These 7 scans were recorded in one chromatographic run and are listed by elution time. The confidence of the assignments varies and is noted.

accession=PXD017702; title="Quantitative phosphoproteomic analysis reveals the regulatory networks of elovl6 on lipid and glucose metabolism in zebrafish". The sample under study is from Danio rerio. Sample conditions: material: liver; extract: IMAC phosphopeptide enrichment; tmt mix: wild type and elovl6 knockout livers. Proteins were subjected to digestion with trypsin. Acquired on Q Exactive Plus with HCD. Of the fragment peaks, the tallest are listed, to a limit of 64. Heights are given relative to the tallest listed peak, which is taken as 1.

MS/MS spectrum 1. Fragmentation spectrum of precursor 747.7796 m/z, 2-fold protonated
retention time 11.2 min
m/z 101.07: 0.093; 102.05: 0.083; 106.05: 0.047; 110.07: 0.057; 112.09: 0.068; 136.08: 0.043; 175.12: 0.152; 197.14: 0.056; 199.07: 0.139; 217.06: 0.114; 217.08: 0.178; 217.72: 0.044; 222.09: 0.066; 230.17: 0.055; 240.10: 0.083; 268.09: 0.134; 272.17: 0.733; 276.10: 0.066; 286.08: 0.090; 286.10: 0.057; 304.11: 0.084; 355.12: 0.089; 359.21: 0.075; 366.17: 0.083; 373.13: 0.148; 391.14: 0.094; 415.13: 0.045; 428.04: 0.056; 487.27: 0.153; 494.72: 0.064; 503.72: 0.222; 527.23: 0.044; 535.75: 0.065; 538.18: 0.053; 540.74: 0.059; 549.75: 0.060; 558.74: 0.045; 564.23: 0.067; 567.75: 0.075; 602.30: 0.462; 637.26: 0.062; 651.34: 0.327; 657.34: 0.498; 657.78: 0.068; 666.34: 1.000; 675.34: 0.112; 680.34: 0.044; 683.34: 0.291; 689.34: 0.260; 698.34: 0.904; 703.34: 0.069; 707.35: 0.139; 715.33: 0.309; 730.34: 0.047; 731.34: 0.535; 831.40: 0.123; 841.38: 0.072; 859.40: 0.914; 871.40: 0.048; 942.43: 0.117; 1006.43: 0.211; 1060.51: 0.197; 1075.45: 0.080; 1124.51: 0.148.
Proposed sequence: [TMT6plex]-EQDEQM[Oxidation]SS[Phospho]ES
Posterior probability: 55%
Also possible: [TMT6plex]-EQDEQM[Oxidation]S[Phospho]SES (prob. 35%); [TMT6plex]-EQDEQM[Oxidation]SSES[Phospho] (prob. 5%)
Assignments (best match): 101.07 is Imm-Q, 102.05 is Imm-E, 106.05 is y1, 217.08 is y2-H2O, 230.17 is tag ion, 304.11 is y3-H3PO4, 355.12 is int QDE-H2O, 359.21 is b1, 373.13 is int QDE, 391.14 is y4-H3PO4, 487.27 is b2, 538.18 is y5-H3PO4, 602.30 is b3, 703.34 is a4, 731.34 is b4, 831.40 is a5, 841.38 is b5-H2O, 859.40 is b5, 942.43 is b6-CH4SO, 1006.43 is b6, 1075.45 is b7-H2O

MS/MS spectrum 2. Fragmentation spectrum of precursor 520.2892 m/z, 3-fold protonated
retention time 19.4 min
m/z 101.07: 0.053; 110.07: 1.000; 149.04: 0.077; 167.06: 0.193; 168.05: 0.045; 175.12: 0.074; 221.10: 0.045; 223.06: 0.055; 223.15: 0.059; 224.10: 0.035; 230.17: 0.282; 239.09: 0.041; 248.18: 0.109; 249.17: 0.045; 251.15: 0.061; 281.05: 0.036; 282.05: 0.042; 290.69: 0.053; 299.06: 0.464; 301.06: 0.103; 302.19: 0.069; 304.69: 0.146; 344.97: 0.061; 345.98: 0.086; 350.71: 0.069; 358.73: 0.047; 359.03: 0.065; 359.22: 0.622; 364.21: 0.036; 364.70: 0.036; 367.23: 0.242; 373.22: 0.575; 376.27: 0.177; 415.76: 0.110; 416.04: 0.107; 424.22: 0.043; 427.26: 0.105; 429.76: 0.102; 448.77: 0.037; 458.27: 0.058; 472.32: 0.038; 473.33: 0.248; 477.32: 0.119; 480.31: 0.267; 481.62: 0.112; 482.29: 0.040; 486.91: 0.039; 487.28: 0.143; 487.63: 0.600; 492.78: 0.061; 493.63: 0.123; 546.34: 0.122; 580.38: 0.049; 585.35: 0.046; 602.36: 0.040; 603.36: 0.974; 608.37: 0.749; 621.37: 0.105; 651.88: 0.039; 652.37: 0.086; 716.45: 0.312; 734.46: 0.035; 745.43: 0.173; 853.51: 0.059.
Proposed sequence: [TMT6plex]-HIQHLGS[Phospho]TK[TMT6plex]
Posterior probability: 99%
Chemical formula: C60[13C]8H114N17[15N]2O20P
Bonds covered: 8 of 8
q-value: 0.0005
Assignments: 101.07 is Imm-Q, 110.07 is Imm-H, 223.15 is int HL-CO, 230.17 is tag ion, 251.15 is int HL, 302.19 is y4-H3PO4^2, 304.69 is b3^2, 358.73 is y5-H3PO4^2, 364.21 is b4-H2O^2, 364.70 is b4-NH3^2, 367.23 is b1, 373.22 is b4^2, 376.27 is y1, 427.26 is y6-H3PO4^2, 429.76 is b5^2, 458.27 is b6^2, 477.32 is y2, 480.31 is b2, 487.63 is precursor-H3PO4^3, 492.78 is b7-H3PO4^2, 546.34 is y3-H3PO4, 580.38 is a3, 603.36 is y4-H3PO4, 608.37 is b3, 716.45 is y5-H3PO4, 745.43 is b4, 853.51 is y6-H3PO4

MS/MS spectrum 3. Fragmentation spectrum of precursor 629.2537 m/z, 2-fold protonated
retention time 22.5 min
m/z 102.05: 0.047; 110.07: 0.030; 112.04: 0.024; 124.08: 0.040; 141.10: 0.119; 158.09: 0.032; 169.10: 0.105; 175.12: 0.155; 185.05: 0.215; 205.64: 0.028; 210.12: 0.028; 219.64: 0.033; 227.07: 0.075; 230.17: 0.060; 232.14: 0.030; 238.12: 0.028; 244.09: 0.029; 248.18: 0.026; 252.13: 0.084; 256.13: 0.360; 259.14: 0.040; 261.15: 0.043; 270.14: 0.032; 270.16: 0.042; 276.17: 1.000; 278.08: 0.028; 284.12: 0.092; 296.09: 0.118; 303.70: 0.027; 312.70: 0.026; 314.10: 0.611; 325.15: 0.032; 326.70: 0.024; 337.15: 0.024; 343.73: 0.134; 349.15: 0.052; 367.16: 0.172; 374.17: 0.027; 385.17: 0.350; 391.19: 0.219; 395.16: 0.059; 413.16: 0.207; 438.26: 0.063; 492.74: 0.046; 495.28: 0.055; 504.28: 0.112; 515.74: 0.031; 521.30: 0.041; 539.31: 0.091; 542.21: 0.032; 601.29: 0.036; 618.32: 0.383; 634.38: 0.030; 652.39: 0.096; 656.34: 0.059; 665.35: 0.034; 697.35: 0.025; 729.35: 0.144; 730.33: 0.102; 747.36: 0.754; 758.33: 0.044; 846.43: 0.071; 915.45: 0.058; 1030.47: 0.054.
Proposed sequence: [Acetyl]-SDS[Phospho]VENLDTR
Posterior probability: 98%
Chemical formula: C46H77N14O25P
Bonds covered: 7 of 9
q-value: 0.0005
Assignments: 102.05 is a1, 158.09 is y1-NH3, 175.12 is y1, 227.07 is b2-H2O, 244.09 is int EN, 259.14 is y2-NH3, 276.17 is y2, 314.10 is b3-H3PO4, 374.17 is y3-NH3, 391.19 is y3, 413.16 is b4-H3PO4, 504.28 is y4, 515.74 is y9-H3PO4^2, 542.21 is b5-H3PO4, 601.29 is y5-NH3, 618.32 is y5, 729.35 is y6-H2O, 730.33 is y6-NH3, 747.36 is y6, 846.43 is y7, 915.45 is y8-H3PO4, 1030.47 is y9-H3PO4

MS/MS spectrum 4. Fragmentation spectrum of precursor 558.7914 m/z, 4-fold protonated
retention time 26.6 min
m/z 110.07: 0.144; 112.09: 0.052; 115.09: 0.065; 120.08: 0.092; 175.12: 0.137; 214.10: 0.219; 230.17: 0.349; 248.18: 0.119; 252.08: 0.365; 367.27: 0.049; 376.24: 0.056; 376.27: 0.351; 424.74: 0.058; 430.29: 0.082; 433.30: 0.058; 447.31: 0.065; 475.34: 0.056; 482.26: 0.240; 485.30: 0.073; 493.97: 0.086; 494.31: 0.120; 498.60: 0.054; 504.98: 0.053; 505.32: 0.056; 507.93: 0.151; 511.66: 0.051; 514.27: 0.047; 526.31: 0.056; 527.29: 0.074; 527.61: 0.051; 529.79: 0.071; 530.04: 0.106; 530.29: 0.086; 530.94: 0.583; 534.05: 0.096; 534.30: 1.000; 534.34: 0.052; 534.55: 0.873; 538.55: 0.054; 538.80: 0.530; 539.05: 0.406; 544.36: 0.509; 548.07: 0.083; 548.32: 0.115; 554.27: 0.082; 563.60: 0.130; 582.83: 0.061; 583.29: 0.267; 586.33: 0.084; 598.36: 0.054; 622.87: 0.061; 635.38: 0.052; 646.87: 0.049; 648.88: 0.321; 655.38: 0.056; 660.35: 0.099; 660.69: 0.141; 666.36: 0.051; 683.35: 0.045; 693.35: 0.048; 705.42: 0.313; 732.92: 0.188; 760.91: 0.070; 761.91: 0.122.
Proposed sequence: [TMT6plex]-TVFRDDSDLSRS[Phospho]PAK[TMT6plex]
Posterior probability: 95%
Chemical formula: C87[13C]8H157N24[15N]2O33P
Bonds covered: 9 of 14
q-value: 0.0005
Assignments: 112.09 is Imm-R-NH3, 120.08 is Imm-F, 230.17 is tag ion, 376.27 is y1, 424.74 is b5^2, 430.29 is b2, 447.31 is y2, 482.26 is b6^2, 485.30 is y7-H3PO4^2, 507.93 is b11^3, 534.30 is y7^2, 544.36 is y3, 563.60 is b12^3, 583.29 is b8^2, 586.33 is y9-H3PO4^2, 683.35 is b10^2, 693.35 is y4-H2O

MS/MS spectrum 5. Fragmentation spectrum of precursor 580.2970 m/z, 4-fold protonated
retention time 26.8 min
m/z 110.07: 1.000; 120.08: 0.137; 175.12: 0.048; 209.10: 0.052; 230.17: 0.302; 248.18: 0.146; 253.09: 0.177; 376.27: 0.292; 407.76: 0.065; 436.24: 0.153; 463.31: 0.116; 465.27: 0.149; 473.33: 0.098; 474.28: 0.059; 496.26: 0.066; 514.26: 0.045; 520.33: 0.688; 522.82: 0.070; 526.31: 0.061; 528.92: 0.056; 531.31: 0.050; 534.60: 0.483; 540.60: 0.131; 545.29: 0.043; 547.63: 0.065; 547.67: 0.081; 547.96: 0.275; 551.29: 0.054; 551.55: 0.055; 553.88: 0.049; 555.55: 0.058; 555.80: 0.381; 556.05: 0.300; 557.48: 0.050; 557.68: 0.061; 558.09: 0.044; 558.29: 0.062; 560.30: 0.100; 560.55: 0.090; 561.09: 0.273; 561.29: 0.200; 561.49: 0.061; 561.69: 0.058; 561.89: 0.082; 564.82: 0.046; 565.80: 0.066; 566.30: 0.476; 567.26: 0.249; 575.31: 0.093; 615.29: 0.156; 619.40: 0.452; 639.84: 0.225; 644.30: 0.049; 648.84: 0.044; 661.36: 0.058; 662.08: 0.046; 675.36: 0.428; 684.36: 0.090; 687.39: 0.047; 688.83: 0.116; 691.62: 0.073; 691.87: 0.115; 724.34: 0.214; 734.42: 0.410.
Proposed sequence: [TMT6plex]-S[Phospho]K[TMT6plex]ASDSDFAHDVGSK[TMT6plex]
Posterior probability: 80%
Also possible: [TMT6plex]-SK[TMT6plex]AS[Phospho]DSDFAHDVGSK[TMT6plex] (prob. 15%)
Assignments (best match): 110.07 is Imm-H, 120.08 is Imm-F, 209.10 is int AH, 230.17 is tag ion, 253.09 is int HD, 376.27 is y1, 407.76 is b4-H3PO4^2, 436.24 is y6^2, 463.31 is y2, 465.27 is b5-H3PO4^2, 514.26 is b5^2, 520.33 is y3, 528.92 is b10^3, 545.29 is y8^2, 555.80 is precursor-H3PO4^4, 556.05 is precursor-H3PO4^4 isotope, 566.30 is b7-H3PO4^2, 567.26 is b11^3, 615.29 is b7^2, 619.40 is y4, 639.84 is b8-H3PO4^2, 675.36 is b9-H3PO4^2, 688.83 is b8^2, 724.34 is b9^2, 734.42 is y5

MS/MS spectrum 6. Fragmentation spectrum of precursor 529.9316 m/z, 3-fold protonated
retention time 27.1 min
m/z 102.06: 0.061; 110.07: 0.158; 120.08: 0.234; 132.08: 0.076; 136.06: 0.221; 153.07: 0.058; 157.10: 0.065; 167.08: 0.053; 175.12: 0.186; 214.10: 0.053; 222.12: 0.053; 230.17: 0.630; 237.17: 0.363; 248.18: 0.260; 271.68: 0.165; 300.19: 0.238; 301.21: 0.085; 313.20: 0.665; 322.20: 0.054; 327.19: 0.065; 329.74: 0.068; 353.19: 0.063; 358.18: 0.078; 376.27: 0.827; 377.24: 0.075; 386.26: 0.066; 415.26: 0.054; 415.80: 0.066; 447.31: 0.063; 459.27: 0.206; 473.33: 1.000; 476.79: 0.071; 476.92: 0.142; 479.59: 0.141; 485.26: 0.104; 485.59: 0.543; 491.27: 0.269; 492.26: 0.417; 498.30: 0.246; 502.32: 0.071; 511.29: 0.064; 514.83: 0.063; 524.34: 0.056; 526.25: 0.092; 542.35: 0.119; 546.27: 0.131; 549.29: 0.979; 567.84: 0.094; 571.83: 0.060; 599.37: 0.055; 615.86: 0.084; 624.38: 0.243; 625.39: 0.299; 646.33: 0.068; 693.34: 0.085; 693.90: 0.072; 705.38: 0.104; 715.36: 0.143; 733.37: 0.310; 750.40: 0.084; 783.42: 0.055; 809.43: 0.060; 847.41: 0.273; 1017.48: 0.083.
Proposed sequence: [TMT6plex]-FDGPSNTS[Phospho]PK[TMT6plex]
Posterior probability: 99%
Chemical formula: C61[13C]8H109N14[15N]2O24P
Bonds covered: 8 of 9
Assignments: 120.08 is Imm-F, 230.17 is tag ion, 237.17 is y2^2, 271.68 is y3-H3PO4^2, 322.20 is y4-H3PO4^2, 376.27 is y1, 377.24 is b1, 473.33 is y2, 492.26 is b2, 542.35 is y3-H3PO4, 549.29 is b3, 646.33 is b4, 705.38 is a5, 715.36 is b5-H2O, 733.37 is b5, 847.41 is b6, 1017.48 is b8-H3PO4

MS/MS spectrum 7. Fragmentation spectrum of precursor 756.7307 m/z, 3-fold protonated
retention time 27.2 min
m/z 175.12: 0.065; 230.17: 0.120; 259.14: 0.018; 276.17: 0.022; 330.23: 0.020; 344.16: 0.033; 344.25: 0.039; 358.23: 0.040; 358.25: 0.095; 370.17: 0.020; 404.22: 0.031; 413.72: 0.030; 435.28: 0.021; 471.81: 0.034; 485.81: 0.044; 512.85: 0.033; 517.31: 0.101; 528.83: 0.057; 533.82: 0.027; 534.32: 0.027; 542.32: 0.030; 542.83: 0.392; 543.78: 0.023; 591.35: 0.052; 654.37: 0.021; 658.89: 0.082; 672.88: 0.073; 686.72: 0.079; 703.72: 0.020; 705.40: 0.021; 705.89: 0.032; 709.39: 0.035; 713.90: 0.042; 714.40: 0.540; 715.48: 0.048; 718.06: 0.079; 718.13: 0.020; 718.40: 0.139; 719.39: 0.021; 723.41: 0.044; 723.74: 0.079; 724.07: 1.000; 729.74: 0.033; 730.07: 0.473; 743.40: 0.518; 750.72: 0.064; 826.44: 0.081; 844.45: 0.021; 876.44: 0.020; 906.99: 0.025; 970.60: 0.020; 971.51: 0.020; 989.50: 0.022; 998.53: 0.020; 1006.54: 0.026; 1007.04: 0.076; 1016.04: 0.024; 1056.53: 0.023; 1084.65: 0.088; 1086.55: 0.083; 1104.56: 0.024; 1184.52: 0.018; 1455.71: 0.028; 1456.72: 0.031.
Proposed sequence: [TMT6plex]-QK[TMT6plex]PGTNPYT[Phospho]PELQTR
Posterior probability: 99%
Chemical formula: C91[13C]8H161N24[15N]2O32P
Bonds covered: 12 of 14
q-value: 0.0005
Assignments: 175.12 is y1, 230.17 is tag ion, 259.14 is y2-NH3, 276.17 is y2, 330.23 is a1, 358.23 is b1, 358.25 is b2^2, 370.17 is int PGTN, 404.22 is y3, 413.72 is y7-H3PO4^2, 435.28 is b4^2, 485.81 is b5^2, 517.31 is y4, 533.82 is b6-H2O^2, 534.32 is b6-NH3^2, 542.83 is b6^2, 543.78 is y9-H3PO4^2, 591.35 is b7^2, 672.88 is b8^2, 714.40 is b9-H3PO4^2, 715.48 is b2, 724.07 is precursor-H3PO4^3, 743.40 is y6, 750.72 is precursor-H2O^3, 826.44 is y7-H3PO4, 876.44 is b11^2, 906.99 is y14-H3PO4^2, 970.60 is b5, 989.50 is y8-H3PO4, 1084.65 is b6, 1086.55 is y9-H3PO4, 1184.52 is y9, 1455.71 is y13-H3PO4, 1456.72 is y13-H3PO4 isotope